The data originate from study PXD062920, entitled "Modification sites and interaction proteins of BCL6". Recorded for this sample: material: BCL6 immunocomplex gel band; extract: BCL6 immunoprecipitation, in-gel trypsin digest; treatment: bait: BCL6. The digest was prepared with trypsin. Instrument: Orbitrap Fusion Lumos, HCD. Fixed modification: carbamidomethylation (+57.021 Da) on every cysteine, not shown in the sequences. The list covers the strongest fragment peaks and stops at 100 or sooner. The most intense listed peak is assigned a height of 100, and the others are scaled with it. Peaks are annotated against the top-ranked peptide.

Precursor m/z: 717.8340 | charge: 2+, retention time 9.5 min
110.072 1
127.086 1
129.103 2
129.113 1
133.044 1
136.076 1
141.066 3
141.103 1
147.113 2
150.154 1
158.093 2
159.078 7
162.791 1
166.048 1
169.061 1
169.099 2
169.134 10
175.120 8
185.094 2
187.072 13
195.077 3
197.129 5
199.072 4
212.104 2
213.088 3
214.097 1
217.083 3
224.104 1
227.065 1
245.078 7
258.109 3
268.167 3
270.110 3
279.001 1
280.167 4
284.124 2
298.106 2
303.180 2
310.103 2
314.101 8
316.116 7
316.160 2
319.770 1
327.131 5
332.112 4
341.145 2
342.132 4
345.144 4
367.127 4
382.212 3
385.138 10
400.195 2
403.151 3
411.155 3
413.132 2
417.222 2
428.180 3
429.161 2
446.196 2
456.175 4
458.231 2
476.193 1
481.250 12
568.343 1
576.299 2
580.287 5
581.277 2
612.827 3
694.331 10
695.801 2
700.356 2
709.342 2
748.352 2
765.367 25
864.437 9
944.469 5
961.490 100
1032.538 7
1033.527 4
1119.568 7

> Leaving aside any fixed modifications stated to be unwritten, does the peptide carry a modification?
Modifications to report: none.

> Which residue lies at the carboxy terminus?
Arginine, i.e. R.

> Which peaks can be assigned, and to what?
129.11 is imm(R); 136.08 is imm(Y); 141.10 is internal AP-CO; 158.09 is y1-NH3; 159.08 is a2; 169.06 is b2-H2O; 169.10 is internal AP; 169.13 is internal PV-CO; 175.12 is y1; 187.07 is b2; 197.13 is internal PV; 199.07 is internal ES-H2O; 217.08 is internal ES; 227.07 is internal DE-H2O; 245.08 is internal DE; 268.17 is internal APV; 298.11 is b3-H2O; 303.18 is y2; 314.10 is internal DES-H2O; 316.12 is b3; 332.11 is internal DES; 382.21 is internal PVAN; 385.14 is b4-H2O; 400.20 is y3-NH3; 403.15 is b4; 417.22 is y3; 456.18 is b5-H2O; 481.25 is y8++; 580.29 is y4; 694.33 is y5; 765.37 is y6; 864.44 is y7; 944.47 is y8-NH3; 961.49 is y8; 1032.54 is y9; 1119.57 is y10

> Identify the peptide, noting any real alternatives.
ADESAPVANYNQR 99%

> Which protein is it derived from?
Nephrocystin-1 (NPHP1, O15259), residues 69 to 81.

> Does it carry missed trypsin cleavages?
None.